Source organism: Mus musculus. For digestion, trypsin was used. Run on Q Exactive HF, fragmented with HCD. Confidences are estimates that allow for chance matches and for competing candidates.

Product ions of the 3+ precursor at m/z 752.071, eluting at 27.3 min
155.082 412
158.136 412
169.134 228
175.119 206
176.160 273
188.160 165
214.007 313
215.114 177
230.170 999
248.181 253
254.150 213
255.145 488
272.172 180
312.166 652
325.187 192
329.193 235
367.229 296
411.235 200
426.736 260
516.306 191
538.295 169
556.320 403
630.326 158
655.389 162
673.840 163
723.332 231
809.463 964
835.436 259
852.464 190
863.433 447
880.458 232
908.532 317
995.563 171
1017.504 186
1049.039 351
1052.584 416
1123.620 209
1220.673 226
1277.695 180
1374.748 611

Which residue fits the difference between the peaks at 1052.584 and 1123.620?
The match is alanine (A): gap 71.036, residue mass 71.037.

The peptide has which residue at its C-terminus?
Arginine [R].

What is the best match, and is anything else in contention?
  [+229.1629]-HGNRGEPGPAGSVGPVGAVGPR	confident, 99%

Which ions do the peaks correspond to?
internal PG	155.082
y1	175.119
cleaved tag	230.170
internal VGP	254.150
y2-NH3	255.145
y2	272.172
y3-NH3	312.166
internal PVGA	325.187
y3	329.193
b1	367.229
y4-NH3	411.235
b3	538.295
y6	556.320
b11++	630.326
y7	655.389
b12++	673.840
y9	809.463
a6	852.464
b6-NH3	863.433
b6	880.458
y10	908.532
y11	995.563
b8-NH3	1017.504
y12	1052.584
y13	1123.620
y14	1220.673
y15	1277.695
y16	1374.748